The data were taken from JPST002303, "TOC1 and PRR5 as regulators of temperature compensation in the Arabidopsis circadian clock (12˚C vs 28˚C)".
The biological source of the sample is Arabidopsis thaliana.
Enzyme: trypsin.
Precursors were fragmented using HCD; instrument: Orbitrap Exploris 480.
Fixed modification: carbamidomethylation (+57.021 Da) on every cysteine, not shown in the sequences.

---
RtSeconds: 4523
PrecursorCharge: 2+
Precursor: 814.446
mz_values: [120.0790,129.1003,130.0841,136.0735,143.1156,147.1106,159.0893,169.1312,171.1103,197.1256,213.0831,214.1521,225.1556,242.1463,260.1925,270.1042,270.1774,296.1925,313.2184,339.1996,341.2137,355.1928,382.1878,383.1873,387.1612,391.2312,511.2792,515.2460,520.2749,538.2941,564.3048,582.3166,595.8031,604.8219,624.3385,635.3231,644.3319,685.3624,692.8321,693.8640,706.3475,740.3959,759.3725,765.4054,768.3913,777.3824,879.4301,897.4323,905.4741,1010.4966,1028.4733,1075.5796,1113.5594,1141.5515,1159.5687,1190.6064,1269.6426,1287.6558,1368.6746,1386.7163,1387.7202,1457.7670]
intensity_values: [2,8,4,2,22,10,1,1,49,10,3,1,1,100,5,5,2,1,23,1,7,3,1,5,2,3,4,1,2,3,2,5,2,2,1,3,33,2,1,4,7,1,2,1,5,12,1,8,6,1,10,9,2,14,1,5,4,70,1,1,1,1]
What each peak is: y1 +K at 147.11 | y2 +L at 260.19 | y3 +M at 391.23 | y4 +E at 520.27 | y5 +W at 706.35 | y6 +A at 777.38 | y7 +K at 905.47 | y9 +GL at 1075.58 | y9++ at 538.29 | y10 +D at 1190.61 | y10++ at 595.80 | y11 +P at 1287.66 | y11++ at 644.33 | y12 +V at 1386.72 | y12++ at 693.86 | y13 +A at 1457.77 | b2 +VA at 171.11 | b3 +A at 242.15 | b4 +V at 341.21 | b13 at 1368.67 | y1-H2O at 129.10 | y1-NH3 at 130.08 | y6-H2O at 759.37 | y11-H2O at 1269.64 | y11-H2O++ at 635.32 | a2 at 143.12 | a3 at 214.15 | a4 at 313.22 | int. VP-CO at 169.13 | int. VP at 197.13 | int. PD at 213.08 | int. PDG at 270.10 | int. AAVP at 339.20 | int. AVPD at 383.19 | int. AWE at 387.16 | int. PDGLK at 511.28 | int. PDGLKA at 582.32 | imm. W at 159.09 | y12 isotope at 1387.72
Suggested sequence: VAAVPDGLKAWEMLK - very strong, 99%
Formula: C75H122N18O20S | Calculated mass: 1626.8803 Da | Share of listed intensity explained: 87% | Bonds covered: 12 of 14 | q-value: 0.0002 | Observed mass: 1626.877 Da | Order taken from the database: V1-A2, G7-L8